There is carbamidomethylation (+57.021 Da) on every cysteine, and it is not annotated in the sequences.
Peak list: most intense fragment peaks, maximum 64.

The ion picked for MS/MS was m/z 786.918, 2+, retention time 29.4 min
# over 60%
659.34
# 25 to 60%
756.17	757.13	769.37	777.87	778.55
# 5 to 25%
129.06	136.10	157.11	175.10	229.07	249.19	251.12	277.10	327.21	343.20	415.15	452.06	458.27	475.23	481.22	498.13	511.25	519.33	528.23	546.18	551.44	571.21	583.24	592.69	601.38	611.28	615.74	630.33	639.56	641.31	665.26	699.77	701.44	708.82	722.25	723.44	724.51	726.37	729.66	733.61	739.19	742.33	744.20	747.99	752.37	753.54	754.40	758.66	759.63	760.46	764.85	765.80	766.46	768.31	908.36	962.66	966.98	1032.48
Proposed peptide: ECAHLLLAHNAPVK
Posterior probability: 0.95
Modifications: only the fixed ones | Calculated mass: 1571.8242 Da | Explained intensity: 17% | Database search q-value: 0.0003 | Protein: Ankyrin repeat domain-containing protein 13C (ANKRD13C, Q8N6S4) | Species: Homo sapiens | Observed mass: 1571.821 Da | Residues the ladder does not order: E1-H4, L7-A8, N10-K14
Assignments:
129.06  y1-H2O
229.07  y2-NH3
343.20  y3 or b3-H2O
498.13  b4
511.25  y5-NH3
528.23  y5
583.24  a5
611.28  b5
665.26  y6
724.51  b6
777.87  prec-H2O^2
908.36  b8
962.66  y9

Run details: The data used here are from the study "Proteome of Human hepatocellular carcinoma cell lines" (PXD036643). Derived from Homo sapiens. Sample conditions: run type: fraction series; strain: HCCLM3; material: cultured cells; health: hepatocellular carcinoma; medium: DMEM with 10% fetal bovine serum; extract: whole-cell lysate tryptic peptides, high-pH reversed-phase fractionated; fraction: 4. Protein digestion was performed with trypsin. Instrument: Q Exactive HF (fragmentation by HCD). Fragment tolerance: 0.5 m/z.